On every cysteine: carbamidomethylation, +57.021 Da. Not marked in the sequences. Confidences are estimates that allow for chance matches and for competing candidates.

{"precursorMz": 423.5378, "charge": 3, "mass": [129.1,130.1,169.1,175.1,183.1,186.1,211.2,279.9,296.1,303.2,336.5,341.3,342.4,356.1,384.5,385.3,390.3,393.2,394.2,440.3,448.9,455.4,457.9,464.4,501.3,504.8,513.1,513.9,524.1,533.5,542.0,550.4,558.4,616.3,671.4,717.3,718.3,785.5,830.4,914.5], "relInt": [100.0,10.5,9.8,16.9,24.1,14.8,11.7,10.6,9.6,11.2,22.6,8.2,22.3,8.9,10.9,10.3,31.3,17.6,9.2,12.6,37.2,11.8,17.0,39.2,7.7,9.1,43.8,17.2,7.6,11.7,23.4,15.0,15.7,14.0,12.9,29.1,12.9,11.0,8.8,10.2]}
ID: AGQENIS(ph)VSKR (very likely); alternatively AGQENISVS(ph)KR (long shot)
Molecular formula: C48H86N17O21P | Bond coverage: 5 of 10 | Measured neutral mass: 1267.592 Da
What each peak is (first sequence): y1 = 175.1 | y2 = 303.2 | y3 = 390.3 | y6++ = 385.3 | b2 = 129.1 | b8++ = 440.3 | y5-H3PO4 = 558.4 | y5-H3PO4++ = 279.9 | y6-H3PO4 = 671.4 | y6-H3PO4++ = 336.5 | y7-H3PO4 = 785.5 | y7-H3PO4++ = 393.2 | y8-H3PO4 = 914.5 | y8-H3PO4++ = 457.9 | y10-H3PO4++ = 550.4

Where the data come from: The sample was taken from Homo sapiens. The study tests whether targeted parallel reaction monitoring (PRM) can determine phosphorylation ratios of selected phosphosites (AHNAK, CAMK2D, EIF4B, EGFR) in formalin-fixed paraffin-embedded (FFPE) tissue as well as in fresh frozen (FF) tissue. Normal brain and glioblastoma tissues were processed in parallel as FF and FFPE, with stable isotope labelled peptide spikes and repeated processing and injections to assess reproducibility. Recorded for this sample: material: fresh frozen brain tissue; clinical group: normal brain. Source instrument: Orbitrap Fusion Lumos. MS2 resolution: low (0.5 m/z tolerance).